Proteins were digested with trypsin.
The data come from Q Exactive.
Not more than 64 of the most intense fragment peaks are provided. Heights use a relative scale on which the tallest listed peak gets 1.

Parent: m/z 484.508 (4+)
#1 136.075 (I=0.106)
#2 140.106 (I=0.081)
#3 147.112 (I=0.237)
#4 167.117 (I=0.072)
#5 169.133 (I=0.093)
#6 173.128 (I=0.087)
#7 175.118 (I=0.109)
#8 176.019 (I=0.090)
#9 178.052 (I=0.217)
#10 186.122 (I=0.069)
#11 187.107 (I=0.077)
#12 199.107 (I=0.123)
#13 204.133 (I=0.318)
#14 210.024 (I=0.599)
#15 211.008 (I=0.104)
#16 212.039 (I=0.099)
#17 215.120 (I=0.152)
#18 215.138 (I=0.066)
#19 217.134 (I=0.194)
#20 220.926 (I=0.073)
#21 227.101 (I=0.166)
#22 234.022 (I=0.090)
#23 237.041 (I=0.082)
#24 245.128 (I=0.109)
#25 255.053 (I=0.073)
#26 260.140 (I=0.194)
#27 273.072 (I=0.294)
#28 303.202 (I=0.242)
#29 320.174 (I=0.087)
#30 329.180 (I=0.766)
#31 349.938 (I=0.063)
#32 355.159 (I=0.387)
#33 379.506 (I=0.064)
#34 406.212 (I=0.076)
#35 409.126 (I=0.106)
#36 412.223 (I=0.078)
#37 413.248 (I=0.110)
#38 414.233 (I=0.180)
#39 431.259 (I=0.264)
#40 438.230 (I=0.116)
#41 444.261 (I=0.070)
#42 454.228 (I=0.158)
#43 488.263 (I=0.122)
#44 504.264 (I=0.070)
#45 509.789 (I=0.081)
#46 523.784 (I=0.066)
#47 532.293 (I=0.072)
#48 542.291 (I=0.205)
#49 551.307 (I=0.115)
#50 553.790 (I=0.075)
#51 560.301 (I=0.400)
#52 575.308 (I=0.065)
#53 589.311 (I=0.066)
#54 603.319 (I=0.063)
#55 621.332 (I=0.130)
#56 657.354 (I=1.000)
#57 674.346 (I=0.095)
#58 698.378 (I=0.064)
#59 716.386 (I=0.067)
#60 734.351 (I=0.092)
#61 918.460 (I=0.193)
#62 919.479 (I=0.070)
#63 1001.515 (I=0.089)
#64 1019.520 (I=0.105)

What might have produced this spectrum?
KMPFTEKIMATPEQVGK (0.99)

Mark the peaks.
y1 +K: 147.112
y2 +G: 204.133
y3 +V: 303.202
y4 +Q: 431.259
y5 +E: 560.301
y6 +P: 657.354
y6++: 329.180
b2 +KM: 260.140
b4 +PF: 504.264
b6 +TE: 734.351
b8++ +KI: 488.263
b9++ +M: 553.790
b10++ +A: 589.311
y2-H2O: 186.122
y2-NH3: 187.107
y4-H2O: 413.248
y4-NH3: 414.233
y5-H2O: 542.291
y6-H2O++: 320.174
y8-H2O++: 406.212
internal-TP: 199.107
internal-PF-CO: 217.134
internal-PE: 227.101
internal-PF: 245.128
internal-PEQ: 355.159
internal-KIMA: 444.261
internal-PEQV: 454.228

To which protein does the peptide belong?
X-ray repair cross-complementing protein 6 (XRCC6, P12956, Homo sapiens), residues 445 to 461.

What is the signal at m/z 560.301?
The ion at m/z 560.301 is y5, corresponding to the last 5 residues (EQVGK), charge 1+.

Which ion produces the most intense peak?
The peak at m/z 657.354 belongs to y6, i.e. the last 6 residues (PEQVGK), charge 1+.